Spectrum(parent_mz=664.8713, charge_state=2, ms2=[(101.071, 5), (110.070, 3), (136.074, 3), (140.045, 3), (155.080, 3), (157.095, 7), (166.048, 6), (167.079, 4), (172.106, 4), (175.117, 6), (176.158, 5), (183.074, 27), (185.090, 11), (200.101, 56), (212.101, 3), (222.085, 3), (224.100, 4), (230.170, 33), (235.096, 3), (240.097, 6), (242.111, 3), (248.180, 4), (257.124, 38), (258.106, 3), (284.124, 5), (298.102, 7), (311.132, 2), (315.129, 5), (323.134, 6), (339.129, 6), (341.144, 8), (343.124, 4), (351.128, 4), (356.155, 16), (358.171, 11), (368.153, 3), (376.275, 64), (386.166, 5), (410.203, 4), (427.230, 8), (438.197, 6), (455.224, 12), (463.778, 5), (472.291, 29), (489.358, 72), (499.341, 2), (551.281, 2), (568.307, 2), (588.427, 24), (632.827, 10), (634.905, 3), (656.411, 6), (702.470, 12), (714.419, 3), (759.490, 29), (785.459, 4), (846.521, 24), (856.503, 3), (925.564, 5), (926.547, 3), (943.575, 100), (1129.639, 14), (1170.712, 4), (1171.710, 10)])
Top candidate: AQGEPSGNVLK[+229.1629], 0.99
Calculated mass: 1327.7299 Da; Intensity explained: 81%; Cleavages seen: 9 of 10; Protein's organism: Nematostella vectensis; Precursor neutral mass: 1327.728 Da; Residues whose order the peaks leave open: A1-Q2
Labelled peaks: 376.275 -> y1 | 489.358 -> y2 | 588.427 -> y3 | 702.470 -> y4 | 759.490 -> y5 | 846.521 -> y6 | 943.575 -> y7 | 472.291 -> y7++ | 1129.639 -> y9 | 200.101 -> b2 | 257.124 -> b3 | 386.166 -> b4 | 925.564 -> y7-H2O | 926.547 -> y7-NH3 | 463.778 -> y7-NH3++ | 183.074 -> b2-NH3 | 240.097 -> b3-NH3 | 368.153 -> b4-H2O | 172.106 -> a2 | 358.171 -> a4 | 157.095 -> internal-PS-CO | 167.079 -> internal-PS-H2O | 185.090 -> internal-PS | 224.100 -> internal-PSG-H2O | 242.111 -> internal-PSG | 284.124 -> internal-GEP | 315.129 -> internal-QGE | 356.155 -> internal-PSGN | 455.224 -> internal-PSGNV | 568.307 -> internal-PSGNVL | 101.071 -> imm Q | 230.170 -> cleaved tag

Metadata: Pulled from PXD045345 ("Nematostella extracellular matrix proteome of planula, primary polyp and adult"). Biological source: Nematostella vectensis. Recorded for this sample: material: decellularized mesoglea (extracellular matrix). The peptides result from digestion with trypsin. Note that the instrument was Q Exactive.